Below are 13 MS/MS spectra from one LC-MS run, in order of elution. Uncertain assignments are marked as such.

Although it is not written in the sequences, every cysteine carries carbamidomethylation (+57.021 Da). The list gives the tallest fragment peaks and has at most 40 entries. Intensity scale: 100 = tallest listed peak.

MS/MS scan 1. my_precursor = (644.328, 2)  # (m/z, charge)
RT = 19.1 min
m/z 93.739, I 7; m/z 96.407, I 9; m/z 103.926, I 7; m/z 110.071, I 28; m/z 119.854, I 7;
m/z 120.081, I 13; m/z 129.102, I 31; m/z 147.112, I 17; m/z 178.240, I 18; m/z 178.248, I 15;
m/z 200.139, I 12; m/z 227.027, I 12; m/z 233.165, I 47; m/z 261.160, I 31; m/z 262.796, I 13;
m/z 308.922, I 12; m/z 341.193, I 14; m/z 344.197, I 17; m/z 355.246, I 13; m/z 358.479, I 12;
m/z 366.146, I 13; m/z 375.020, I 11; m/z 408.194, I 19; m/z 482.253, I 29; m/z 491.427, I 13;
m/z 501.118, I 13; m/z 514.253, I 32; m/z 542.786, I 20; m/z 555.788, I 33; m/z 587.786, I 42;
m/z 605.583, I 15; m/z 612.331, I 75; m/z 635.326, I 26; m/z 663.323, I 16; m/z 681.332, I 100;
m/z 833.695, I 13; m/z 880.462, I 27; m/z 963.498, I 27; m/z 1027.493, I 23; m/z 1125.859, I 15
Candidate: LFM(ox)AKPNEGHK
Posterior probability: 99%
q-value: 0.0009
Annotated peaks:
110.071 → Imm-H
120.081 → Imm-F
129.102 → y1-H2O
147.112 → y1
200.139 → AK internal
233.165 → a2
261.160 → b2
341.193 → y3
344.197 → b3-CH4SO
366.146 → FM(ox)A internal
408.194 → b3
482.253 → y9-CH4SO++
514.253 → y9++
555.788 → y10-CH4SO++
587.786 → y10++
612.331 → precursor-CH4SO++
635.326 → precursor-H2O++
663.323 → y6-H2O
681.332 → y6
880.462 → y8
963.498 → y9-CH4SO
1027.493 → y9

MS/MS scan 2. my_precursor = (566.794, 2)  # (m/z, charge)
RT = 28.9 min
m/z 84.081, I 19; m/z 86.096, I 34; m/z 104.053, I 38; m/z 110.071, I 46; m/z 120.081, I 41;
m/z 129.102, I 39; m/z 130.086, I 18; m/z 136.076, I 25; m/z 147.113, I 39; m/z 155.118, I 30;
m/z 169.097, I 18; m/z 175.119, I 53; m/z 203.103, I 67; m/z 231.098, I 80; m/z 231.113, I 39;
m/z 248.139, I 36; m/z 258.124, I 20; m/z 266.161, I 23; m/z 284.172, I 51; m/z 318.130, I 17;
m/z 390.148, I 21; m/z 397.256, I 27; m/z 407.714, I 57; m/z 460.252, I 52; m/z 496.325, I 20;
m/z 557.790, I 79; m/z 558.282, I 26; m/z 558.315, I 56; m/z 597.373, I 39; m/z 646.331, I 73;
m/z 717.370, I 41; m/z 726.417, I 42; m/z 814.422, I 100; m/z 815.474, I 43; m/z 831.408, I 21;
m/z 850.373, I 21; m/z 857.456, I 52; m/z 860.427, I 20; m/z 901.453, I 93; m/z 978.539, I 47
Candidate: QFMETVLHK
Posterior probability: 99%
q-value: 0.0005
Annotated peaks:
84.081 → Imm-K-NH3
86.096 → Imm-L/I
104.053 → Imm-M
110.071 → Imm-H
120.081 → Imm-F
129.102 → y1-H2O
130.086 → y1-NH3
147.113 → y1
248.139 → a2
258.124 → b2-H2O
266.161 → y2-H2O
284.172 → y2
390.148 → b3-NH3
397.256 → y3
496.325 → y4
557.790 → precursor-H2O++
558.282 → precursor-NH3++
597.373 → y5
726.417 → y6
831.408 → b7-H2O
857.456 → y7

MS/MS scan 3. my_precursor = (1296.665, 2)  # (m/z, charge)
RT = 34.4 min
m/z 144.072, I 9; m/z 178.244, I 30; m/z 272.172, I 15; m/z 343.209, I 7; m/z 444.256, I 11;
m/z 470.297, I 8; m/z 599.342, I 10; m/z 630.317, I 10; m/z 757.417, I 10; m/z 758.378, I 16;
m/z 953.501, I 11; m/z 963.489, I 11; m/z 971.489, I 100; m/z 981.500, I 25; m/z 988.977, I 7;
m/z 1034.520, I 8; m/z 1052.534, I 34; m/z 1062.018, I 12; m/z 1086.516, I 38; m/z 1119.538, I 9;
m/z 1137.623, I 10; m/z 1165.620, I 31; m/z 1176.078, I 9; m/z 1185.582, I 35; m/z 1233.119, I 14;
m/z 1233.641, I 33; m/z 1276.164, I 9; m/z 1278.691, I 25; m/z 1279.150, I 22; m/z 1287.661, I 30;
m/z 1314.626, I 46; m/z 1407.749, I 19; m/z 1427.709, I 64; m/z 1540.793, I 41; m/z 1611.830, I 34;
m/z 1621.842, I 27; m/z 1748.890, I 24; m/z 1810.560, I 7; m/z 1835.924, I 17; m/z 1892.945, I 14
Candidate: KLIDETGSHAIIEVDGGVQGETAPR
Posterior probability: 99%
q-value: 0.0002; Species: Prevotella intermedia
Annotated peaks:
272.172 → y2
343.209 → y3
444.256 → y4
470.297 → b4
599.342 → b5
630.317 → y6
758.378 → y7
953.501 → a9
963.489 → b9-H2O
971.489 → y10
981.500 → b9
1034.520 → b10-H2O
1052.534 → b10
1062.018 → y21++
1086.516 → y11
1119.538 → y22++
1137.623 → a11
1165.620 → b11
1176.078 → y23++
1185.582 → y12
1287.661 → precursor-H2O++
1314.626 → y13
1407.749 → b13
1427.709 → y14
1540.793 → y15
1611.830 → y16
1621.842 → b15
1748.890 → y17
1835.924 → y18
1892.945 → y19

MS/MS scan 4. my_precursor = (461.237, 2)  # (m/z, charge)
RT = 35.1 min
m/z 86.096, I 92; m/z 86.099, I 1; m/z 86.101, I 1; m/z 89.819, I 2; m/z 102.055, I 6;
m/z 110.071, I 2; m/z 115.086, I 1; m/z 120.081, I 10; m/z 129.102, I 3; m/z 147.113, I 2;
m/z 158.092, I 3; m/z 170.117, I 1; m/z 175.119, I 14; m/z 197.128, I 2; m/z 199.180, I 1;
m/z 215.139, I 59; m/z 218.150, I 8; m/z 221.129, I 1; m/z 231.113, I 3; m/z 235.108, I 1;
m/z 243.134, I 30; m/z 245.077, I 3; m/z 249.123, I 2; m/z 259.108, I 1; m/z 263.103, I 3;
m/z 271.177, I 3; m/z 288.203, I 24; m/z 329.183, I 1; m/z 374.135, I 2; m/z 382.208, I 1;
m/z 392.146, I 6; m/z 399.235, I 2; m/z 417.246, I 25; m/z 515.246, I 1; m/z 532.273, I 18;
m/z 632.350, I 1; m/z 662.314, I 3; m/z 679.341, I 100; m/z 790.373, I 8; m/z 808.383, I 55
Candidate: IEFDELR
Posterior probability: 99%
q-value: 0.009; Species: Prevotella intermedia
Annotated peaks:
86.096 → Imm-L/I
102.055 → Imm-E
120.081 → Imm-F
158.092 → y1-NH3
175.119 → y1
215.139 → a2
235.108 → FD-CO internal
243.134 → b2
245.077 → DE internal
263.103 → FD internal
271.177 → y2-NH3
288.203 → y2
374.135 → EFD-H2O internal
392.146 → EFD internal
399.235 → y3-H2O
417.246 → y3
515.246 → y4-NH3
532.273 → y4
662.314 → y5-NH3
679.341 → y5
790.373 → y6-H2O
808.383 → y6

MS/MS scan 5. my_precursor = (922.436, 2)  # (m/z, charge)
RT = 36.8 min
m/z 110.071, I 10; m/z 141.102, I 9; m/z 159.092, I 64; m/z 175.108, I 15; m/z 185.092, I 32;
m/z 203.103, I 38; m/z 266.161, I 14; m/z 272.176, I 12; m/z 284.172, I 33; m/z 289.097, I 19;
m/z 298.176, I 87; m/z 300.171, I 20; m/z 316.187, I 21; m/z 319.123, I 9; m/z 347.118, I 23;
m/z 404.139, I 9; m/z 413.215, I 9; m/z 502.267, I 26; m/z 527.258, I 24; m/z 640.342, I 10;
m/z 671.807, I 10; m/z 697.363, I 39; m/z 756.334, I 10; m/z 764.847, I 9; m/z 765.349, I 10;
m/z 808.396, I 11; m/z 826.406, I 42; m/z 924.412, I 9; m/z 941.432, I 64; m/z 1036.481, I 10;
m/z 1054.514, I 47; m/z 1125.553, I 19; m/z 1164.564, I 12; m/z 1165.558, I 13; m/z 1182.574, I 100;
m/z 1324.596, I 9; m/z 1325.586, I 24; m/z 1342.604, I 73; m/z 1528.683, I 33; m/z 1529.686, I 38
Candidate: TTIWCGAIDEGLNEHK
Posterior probability: 99%
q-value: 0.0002
Annotated peaks:
110.071 → Imm-H
159.092 → Imm-W
175.108 → a2
185.092 → b2-H2O
203.103 → b2
266.161 → y2-H2O
272.176 → IW-CO internal
284.172 → y2
289.097 → CGA internal
298.176 → b3-H2O
300.171 → IW internal
316.187 → b3
319.123 → WC-CO internal
347.118 → WC internal
404.139 → WCG internal
413.215 → y3
502.267 → b4
527.258 → y4
640.342 → y5
671.807 → y12++
697.363 → y6
756.334 → y13-NH3++
764.847 → y13++
765.349 → y13++ 13C
808.396 → y7-H2O
826.406 → y7
924.412 → y8-NH3
941.432 → y8
1054.514 → y9
1125.553 → y10
1164.564 → y11-H2O
1165.558 → y11-NH3
1182.574 → y11
1324.596 → y12-H2O
1325.586 → y12-NH3
1342.604 → y12
1528.683 → y13
1529.686 → y13 13C

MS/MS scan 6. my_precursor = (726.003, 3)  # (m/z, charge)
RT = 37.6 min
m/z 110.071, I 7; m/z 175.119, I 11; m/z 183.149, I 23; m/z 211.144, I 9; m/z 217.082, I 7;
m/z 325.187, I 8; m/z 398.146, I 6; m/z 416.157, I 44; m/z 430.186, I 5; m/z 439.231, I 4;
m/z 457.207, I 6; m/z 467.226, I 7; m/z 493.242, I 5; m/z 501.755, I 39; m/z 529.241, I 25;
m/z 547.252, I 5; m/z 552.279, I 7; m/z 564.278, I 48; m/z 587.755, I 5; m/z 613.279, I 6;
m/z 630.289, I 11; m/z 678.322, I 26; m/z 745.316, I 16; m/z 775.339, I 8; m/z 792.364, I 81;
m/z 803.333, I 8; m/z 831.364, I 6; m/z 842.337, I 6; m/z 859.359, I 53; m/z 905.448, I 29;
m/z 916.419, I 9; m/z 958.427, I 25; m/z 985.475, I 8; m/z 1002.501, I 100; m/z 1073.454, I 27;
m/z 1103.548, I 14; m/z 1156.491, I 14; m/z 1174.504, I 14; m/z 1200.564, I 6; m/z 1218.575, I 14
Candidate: DYHITDNVDTPINNPYER
Posterior probability: 99%
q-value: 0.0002
Annotated peaks:
110.071 → Imm-H
175.119 → y1
183.149 → PI-CO internal
211.144 → PI internal
217.082 → TD internal
325.187 → PIN internal
398.146 → b3-H2O
416.157 → b3
430.186 → b7++
439.231 → PINN internal
467.226 → y3
493.242 → y8-NH3++
501.755 → y8++
529.241 → b4
547.252 → y4-NH3
552.279 → y9++
564.278 → y4
587.755 → b10++
630.289 → b5
678.322 → y5
745.316 → b6
775.339 → y6-NH3
792.364 → y6
831.364 → a7
842.337 → b7-NH3
859.359 → b7
905.448 → y7
958.427 → b8
985.475 → y8-NH3
1002.501 → y8
1073.454 → b9
1103.548 → y9
1156.491 → b10-H2O
1174.504 → b10
1200.564 → y10-H2O
1218.575 → y10

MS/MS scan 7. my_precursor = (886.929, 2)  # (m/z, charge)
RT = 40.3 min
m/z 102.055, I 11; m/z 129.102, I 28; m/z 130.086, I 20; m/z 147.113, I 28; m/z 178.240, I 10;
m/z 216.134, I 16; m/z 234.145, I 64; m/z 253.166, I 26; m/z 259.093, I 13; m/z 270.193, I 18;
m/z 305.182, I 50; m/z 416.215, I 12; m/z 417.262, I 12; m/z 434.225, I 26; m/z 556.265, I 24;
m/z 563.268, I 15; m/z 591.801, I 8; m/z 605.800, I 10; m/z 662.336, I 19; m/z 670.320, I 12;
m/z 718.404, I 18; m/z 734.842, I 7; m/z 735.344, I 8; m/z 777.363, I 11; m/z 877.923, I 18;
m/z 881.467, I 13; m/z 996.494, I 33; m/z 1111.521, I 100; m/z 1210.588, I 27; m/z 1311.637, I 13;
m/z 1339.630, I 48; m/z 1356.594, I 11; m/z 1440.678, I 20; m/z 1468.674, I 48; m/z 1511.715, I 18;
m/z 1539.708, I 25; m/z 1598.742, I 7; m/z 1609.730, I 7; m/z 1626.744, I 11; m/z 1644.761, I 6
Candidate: IRFPGFYDDVEEASK
Posterior probability: 99%
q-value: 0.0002
Annotated peaks:
102.055 → Imm-E
129.102 → y1-H2O
130.086 → y1-NH3
147.113 → y1
216.134 → y2-H2O
234.145 → y2
253.166 → b2-NH3
259.093 → EE internal
270.193 → b2
305.182 → y3
416.215 → y4-H2O
417.262 → b3
434.225 → y4
556.265 → b9++
563.268 → y5
605.800 → b10++
662.336 → y6
670.320 → b11++
718.404 → b6
734.842 → b12++
735.344 → b12++ 13C
777.363 → y7
877.923 → precursor-H2O++
881.467 → b7
996.494 → b8
1111.521 → b9
1210.588 → b10
1311.637 → a11
1339.630 → b11
1356.594 → y12
1440.678 → a12
1468.674 → b12
1511.715 → a13
1539.708 → b13
1598.742 → a14
1609.730 → b14-NH3
1626.744 → b14

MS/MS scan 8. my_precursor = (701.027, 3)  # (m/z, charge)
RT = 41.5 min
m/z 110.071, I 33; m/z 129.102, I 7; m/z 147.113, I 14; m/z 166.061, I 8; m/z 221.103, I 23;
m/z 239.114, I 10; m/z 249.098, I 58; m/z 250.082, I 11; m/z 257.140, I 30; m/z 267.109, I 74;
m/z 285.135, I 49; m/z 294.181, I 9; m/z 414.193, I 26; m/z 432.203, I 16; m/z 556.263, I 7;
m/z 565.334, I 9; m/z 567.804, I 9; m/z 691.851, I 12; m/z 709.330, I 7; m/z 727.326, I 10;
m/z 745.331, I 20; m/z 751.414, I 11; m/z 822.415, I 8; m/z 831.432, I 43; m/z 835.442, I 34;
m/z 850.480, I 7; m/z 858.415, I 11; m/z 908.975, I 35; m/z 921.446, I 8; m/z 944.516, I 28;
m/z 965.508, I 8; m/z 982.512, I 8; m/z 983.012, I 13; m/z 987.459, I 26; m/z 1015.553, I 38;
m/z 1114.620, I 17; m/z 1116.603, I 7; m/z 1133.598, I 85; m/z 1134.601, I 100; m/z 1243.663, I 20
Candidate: HFFPDTIEVAIGDRENIK
Posterior probability: 99%
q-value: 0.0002; Species: Prevotella intermedia
Annotated peaks:
110.071 → Imm-H
129.102 → y1-H2O
147.113 → y1
257.140 → a2
285.135 → b2
414.193 → b3-H2O
432.203 → b3
556.263 → PDTIE internal
727.326 → b6-H2O
745.331 → b6
831.432 → y7
835.442 → y15++
858.415 → b7
908.975 → y16++
921.446 → b16++
944.516 → y8
982.512 → y17++
983.012 → y17++ 13C
987.459 → b8
1015.553 → y9
1114.620 → y10
1243.663 → y11
Probably mixed in: EHPADVWGTIFK [z=2] - b2 267.109, y2 294.181, y5 565.334, y6 751.414, y7 850.480, y8 965.508, y10 1133.598

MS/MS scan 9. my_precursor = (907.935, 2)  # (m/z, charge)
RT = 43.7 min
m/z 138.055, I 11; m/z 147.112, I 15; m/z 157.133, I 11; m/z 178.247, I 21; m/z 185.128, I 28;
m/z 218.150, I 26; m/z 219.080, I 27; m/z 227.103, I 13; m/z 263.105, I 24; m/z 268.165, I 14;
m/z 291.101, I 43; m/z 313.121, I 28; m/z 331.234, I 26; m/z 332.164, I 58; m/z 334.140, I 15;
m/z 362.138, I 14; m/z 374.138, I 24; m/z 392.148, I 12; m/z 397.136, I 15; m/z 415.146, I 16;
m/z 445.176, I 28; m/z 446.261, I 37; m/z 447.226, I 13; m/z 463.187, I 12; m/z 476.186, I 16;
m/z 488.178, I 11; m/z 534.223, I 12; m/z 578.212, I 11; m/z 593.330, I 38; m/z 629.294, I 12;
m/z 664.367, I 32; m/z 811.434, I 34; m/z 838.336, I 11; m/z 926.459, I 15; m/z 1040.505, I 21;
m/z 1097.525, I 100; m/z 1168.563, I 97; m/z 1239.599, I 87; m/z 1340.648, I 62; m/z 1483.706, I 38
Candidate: IAMETATGNDFAFDLAK
Posterior probability: 60%
Alternatives: IAMETTAGNDFAFDLAK (40%)
The peaks leave doubt about the order of one residue pair.
Annotated peaks for the leading candidate:
147.112 → y1
157.133 → a2
185.128 → b2
218.150 → y2
331.234 → y3
334.140 → DFA internal
362.138 → MET internal
446.261 → y4
447.226 → AFDL internal
593.330 → y5
664.367 → y6
811.434 → y7
926.459 → y8
1040.505 → y9
1097.525 → y10

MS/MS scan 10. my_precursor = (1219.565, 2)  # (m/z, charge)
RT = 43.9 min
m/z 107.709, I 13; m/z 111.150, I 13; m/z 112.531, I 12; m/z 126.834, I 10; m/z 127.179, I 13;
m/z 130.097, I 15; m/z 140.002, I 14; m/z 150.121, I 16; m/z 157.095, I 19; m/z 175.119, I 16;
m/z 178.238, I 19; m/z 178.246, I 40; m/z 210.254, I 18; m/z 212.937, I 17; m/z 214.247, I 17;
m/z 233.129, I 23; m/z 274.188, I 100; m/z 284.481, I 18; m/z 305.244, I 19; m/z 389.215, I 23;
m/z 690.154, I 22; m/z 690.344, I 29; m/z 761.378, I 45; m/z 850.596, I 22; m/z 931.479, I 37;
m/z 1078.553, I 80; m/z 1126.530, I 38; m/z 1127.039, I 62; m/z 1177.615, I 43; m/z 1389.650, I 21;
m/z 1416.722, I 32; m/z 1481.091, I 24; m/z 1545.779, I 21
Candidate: ADPYFANDETHVFAVASVDDVR
Posterior probability: 90%
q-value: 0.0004
Annotated peaks:
175.119 → y1
274.188 → y2
389.215 → y3
690.344 → y6
761.378 → y7
931.479 → y9
1078.553 → y10
1126.530 → y20++
1127.039 → y20++ 13C
1177.615 → y11

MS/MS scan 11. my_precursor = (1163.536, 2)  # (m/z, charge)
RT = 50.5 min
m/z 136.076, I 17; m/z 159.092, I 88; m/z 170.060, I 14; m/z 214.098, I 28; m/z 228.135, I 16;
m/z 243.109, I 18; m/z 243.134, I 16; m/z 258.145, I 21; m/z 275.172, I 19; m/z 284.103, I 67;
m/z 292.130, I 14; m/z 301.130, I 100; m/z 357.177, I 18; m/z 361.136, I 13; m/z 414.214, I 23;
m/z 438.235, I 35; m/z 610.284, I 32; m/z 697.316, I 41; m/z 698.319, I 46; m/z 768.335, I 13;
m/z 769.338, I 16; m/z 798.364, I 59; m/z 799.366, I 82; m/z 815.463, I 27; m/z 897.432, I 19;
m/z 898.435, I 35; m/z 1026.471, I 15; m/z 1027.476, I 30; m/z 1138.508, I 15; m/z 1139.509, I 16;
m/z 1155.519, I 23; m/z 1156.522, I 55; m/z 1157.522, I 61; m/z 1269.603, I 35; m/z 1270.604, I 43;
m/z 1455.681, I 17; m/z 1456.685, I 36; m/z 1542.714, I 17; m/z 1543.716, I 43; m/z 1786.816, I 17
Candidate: WNLENQSWIEEVTSGDYQK
Posterior probability: 99%
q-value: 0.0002
Annotated peaks:
136.076 → Imm-Y
159.092 → Imm-W
228.135 → NL internal
243.109 → NQ internal
243.134 → LE internal
258.145 → y2-NH3
275.172 → y2
284.103 → b2-NH3
292.130 → YQ internal
301.130 → b2
357.177 → NLE internal
361.136 → TSGD internal
414.214 → b3
438.235 → y3
610.284 → y5
697.316 → y6
768.335 → b6-NH3
798.364 → y7
897.432 → y8
1026.471 → y9
1155.519 → y10

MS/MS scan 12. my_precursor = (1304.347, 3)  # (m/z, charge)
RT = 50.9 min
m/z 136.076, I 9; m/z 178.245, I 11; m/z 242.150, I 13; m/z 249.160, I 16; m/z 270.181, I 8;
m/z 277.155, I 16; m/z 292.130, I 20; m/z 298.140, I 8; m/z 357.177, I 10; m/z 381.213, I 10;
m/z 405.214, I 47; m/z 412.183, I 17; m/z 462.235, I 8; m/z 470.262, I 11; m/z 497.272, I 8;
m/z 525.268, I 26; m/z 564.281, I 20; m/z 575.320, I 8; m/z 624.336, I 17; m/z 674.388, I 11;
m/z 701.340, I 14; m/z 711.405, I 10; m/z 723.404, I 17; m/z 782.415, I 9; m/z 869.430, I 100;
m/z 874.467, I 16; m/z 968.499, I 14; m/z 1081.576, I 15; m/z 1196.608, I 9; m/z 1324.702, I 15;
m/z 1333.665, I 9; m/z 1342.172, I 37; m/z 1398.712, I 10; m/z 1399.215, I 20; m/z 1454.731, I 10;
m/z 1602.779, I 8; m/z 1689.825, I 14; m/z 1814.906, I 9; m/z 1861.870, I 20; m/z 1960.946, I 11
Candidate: IYQLGVEALQLPAENIVVVGDSYDKDIVPAHSIGCK
Posterior probability: 99%
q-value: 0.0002
Annotated peaks:
136.076 → Imm-Y
242.150 → QL internal
249.160 → a2
270.181 → LGV internal
277.155 → b2
292.130 → YQ internal
298.140 → PAE internal
357.177 → ENI internal
405.214 → b3
412.183 → PAEN internal
462.235 → YQLG internal
525.268 → PAENI internal
564.281 → y5
575.320 → b5
624.336 → PAENIV internal
674.388 → b6
701.340 → y6
869.430 → y8
874.467 → b8
968.499 → y9
1081.576 → y10
1196.608 → y11
1324.702 → y12
1333.665 → y25-NH3++
1342.172 → y25++
1398.712 → y26++
1399.215 → y26++ 13C
1689.825 → y15
1861.870 → y17
1960.946 → y18

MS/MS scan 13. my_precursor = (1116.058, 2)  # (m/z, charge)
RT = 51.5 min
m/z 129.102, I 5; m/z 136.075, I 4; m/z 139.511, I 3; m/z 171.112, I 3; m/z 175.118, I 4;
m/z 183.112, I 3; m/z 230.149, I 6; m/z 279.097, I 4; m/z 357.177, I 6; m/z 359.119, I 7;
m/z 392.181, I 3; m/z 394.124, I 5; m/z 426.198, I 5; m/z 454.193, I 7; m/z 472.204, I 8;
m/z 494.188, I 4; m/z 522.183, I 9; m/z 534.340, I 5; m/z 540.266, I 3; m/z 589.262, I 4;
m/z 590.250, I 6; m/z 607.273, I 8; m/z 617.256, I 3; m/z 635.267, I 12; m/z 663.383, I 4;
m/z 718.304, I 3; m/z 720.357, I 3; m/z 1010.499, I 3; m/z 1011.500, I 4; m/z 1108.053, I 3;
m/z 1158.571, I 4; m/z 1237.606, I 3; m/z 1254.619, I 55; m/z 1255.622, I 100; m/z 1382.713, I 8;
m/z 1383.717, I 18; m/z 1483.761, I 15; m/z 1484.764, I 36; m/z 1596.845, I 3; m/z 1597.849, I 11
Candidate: IGADDYITKPFSMEELVFR
Posterior probability: 99%
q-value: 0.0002
Annotated peaks:
136.075 → Imm-Y
171.112 → b2
175.118 → y1
357.177 → b4
359.119 → GADD internal
392.181 → DYI internal
394.124 → DDY internal
454.193 → b5-H2O
472.204 → b5
534.340 → y4
607.273 → a6
617.256 → b6-H2O
635.267 → b6
663.383 → y5
1010.499 → y8
1011.500 → y8 13C
1254.619 → y10
1382.713 → y11
1483.761 → y12
1596.845 → y13

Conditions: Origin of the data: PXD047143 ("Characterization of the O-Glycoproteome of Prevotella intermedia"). Origin (species): Prevotella intermedia ATCC 25611 = DSM 20706. Experimental condition: strain: ATCC 25611. Proteins were proteolysed with trypsin. Fragment spectra were generated by HCD and measured on Orbitrap Fusion Lumos.